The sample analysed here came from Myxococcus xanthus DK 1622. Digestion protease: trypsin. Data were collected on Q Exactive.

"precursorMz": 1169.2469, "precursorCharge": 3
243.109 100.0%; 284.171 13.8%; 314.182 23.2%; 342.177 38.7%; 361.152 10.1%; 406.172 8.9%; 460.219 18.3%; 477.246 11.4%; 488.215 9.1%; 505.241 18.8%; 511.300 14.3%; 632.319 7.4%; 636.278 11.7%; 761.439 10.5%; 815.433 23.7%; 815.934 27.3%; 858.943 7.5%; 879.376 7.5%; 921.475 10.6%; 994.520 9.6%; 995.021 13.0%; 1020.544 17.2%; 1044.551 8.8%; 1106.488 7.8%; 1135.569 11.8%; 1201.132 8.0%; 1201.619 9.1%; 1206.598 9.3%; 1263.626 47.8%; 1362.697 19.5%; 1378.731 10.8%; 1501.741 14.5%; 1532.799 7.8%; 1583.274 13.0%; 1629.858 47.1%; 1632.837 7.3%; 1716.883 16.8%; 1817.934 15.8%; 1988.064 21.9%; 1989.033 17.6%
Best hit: GGQVYMDGANLNAQVGLTSPGLVGADVC[Carbamidomethyl]HINLHK (confidence 0.99)
Chemical formula: C150H241N45O48S2
Theoretical neutral mass: 3504.7242 Da
Precursor mass error: -1.5 ppm
Intensity explained: 82%
Backbone bonds with an ion: 20 of 33
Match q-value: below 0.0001
Protein's organism: Myxococcus xanthus
Neutral mass: 3504.719 Da
Order not shown by the fragments: G1-Q3, D7-A9, N10-L11, N12-V15, G16-L17, G21-L22, H29-I30, N31-L32, H33-K34
Matched peaks: 284.171 [y(2)], 511.300 [y(4)], 761.439 [y(6)], 921.475 [y(7)], 1020.544 [y(8)], 1135.569 [y(9)], 1206.598 [y(10)], 1263.626 [y(11)], 632.319 [y(11)(2+)], 1362.697 [y(12)], 1532.799 [y(14)], 1629.858 [y(15)], 815.433 [y(15)(2+)], 1716.883 [y(16)], 858.943 [y(16)(2+)], 1817.934 [y(17)], 1988.064 [y(19)], 994.520 [y(19)(2+)], 243.109 [b(3)], 342.177 [b(4)], 505.241 [b(5)], 636.278 [b(6)], 879.376 [b(9)], 1106.488 [b(11)], 488.215 [b(5)-NH3], 314.182 [a(4)], 477.246 [a(5)], 815.934 [y(15)(2+) iso1], 995.021 [y(19)(2+) iso1]